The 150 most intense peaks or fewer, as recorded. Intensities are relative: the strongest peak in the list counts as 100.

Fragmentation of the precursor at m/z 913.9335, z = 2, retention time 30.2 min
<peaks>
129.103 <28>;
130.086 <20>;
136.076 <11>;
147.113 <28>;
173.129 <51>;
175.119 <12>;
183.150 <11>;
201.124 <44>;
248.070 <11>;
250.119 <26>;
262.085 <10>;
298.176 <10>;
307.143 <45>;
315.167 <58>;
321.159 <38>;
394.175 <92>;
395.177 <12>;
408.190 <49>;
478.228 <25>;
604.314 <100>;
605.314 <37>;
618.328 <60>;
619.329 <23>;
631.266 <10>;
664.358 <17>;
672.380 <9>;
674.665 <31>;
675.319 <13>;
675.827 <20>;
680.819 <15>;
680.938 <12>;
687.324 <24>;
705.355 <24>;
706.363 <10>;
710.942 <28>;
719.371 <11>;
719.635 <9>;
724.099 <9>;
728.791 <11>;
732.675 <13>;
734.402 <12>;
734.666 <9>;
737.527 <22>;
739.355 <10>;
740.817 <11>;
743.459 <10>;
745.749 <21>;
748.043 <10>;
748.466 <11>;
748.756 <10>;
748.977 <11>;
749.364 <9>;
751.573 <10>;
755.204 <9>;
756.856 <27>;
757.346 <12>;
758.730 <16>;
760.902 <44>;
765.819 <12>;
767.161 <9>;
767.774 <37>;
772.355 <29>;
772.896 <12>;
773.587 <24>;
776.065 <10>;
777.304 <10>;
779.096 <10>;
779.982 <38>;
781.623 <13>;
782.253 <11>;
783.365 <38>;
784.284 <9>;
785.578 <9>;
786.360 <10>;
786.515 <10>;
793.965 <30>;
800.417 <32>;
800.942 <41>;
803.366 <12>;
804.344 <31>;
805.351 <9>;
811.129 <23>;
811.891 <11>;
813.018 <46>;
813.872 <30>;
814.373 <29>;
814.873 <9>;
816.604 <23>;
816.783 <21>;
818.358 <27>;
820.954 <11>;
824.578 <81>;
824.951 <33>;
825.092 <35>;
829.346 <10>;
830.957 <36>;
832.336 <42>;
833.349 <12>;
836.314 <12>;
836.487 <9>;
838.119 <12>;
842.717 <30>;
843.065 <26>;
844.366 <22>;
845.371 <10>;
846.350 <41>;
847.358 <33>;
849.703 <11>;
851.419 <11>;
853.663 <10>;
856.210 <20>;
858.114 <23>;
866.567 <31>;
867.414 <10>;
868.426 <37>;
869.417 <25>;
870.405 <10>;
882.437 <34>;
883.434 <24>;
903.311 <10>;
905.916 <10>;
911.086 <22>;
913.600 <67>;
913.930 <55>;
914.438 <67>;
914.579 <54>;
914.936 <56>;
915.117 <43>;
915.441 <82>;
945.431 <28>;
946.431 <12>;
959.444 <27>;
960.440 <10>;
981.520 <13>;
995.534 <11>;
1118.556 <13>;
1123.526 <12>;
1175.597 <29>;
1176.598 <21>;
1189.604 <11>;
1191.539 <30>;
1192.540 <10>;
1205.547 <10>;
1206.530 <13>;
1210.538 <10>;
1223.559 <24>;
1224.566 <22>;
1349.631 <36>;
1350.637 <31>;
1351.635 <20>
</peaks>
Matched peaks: y1 (147.113) | y2 (307.143) | y3 (394.175) | y5 (604.314) | y6 (705.355) | y7 (868.426) | y8 (981.520) | y9 (1118.556) | y10 (1175.597) | y11 (1349.631) | y11²⁺ (675.319) | y12²⁺ (756.856) | y13²⁺ (813.872) | y14²⁺ (870.405) | b2 (201.124) | b3 (315.167) | b4 (478.228) | b7 (846.350) | b8 (959.444) | b10 (1223.559) | y1-H2O (129.103) | y1-NH3 (130.086) | b7-NH3 (829.346) | b10-H2O (1205.547) | b10-NH3 (1206.530) | a2 (173.129) | a7 (818.358) | precursor²⁺ (913.930) | int PIS (298.176) | imm Y (136.076) | y3 13C (395.177) | y5 13C (605.314) | y11²⁺ 13C (675.827) | y6 13C (706.363) | y13²⁺ 13C (814.373) | y13²⁺ 13C2 (814.873) | b7 13C (847.358) | precursor²⁺ 13C (914.438) | precursor²⁺ 13C2 (914.936) | precursor²⁺ 13C3 (915.441) | b8 13C (960.440) | y10 13C (1176.598) | b10 13C (1224.566) | y11 13C (1350.637) | y11 13C2 (1351.635)
Suggested sequence: SLNYC(+71.04)GHIYTPISC(+57.02)K
Reliability: 90%
Modifications: propionamide on C5 and carbamidomethylation on C14
Chemical formula: C80H123N21O24S2
Precursor mass error: +1.8 ppm
Share of listed intensity explained: 40%
Cleavages seen: 13 of 14
Species: Homo sapiens
Measured neutral mass: 1825.852 Da

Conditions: Source organism: Homo sapiens. Sample conditions: strain: HEK293T; material: cells; treatment: paclitaxel (mitotic arrest); time: mitosis; medium: DMEM with 10% fetal bovine serum; extract: anti-FLAG immunoprecipitation, in-gel digest. Digestion: trypsin. Instrument used: Q Exactive HF. Fragmentation used: HCD.